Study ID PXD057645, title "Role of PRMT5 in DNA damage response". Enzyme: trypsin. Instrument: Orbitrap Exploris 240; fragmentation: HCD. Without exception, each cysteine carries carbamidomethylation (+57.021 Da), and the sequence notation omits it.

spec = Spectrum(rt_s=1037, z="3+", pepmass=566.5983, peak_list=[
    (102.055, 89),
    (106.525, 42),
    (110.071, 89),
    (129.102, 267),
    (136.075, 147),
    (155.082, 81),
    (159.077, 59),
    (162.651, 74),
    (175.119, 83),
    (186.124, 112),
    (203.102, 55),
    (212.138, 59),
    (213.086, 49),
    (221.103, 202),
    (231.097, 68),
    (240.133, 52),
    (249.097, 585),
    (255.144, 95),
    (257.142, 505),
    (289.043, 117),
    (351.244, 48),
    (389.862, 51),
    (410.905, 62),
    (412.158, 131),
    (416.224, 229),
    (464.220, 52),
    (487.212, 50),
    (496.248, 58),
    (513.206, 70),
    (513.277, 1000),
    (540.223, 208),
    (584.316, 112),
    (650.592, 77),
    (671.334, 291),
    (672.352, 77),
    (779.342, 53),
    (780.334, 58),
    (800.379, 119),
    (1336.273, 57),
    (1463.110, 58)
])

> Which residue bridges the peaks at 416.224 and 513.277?
The separation is 97.053, consistent with proline (P) at residue mass 97.053.

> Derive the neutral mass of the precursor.
Neutral mass = 3 × (m/z − 1.00728) = 1696.773 Da.

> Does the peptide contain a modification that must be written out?
Yes, it bears cyclisation to pyroglutamate on the N-terminus.

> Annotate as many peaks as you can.
y1 (175.119); y4 (416.224); y5 (513.277); y5++ (257.142); y6 (584.316); y8 (800.379); b2 (249.097); b3 (412.158); b4 (540.223); y2-NH3 (255.144); y5-NH3 (496.248); b6-H2O (779.342); b6-NH3 (780.334); a2 (221.103); internal PG (155.082); internal SA (159.077); internal ET-CO (203.102); internal ET-H2O (213.086); internal ET (231.097); imm. E (102.055); imm. H (110.071); imm. Y (136.075)

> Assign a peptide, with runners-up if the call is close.
[-17.0265]-QHYQKETESAPGSPR, 99%

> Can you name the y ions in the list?
y1, y4, y5, y6 and y8.

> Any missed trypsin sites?
Yes; the enzyme missed 1, after K5.

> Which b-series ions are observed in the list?
b2, b3 and b4.

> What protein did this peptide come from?
La-related protein 1 (LARP1, Q6PKG0), residues 509 to 523.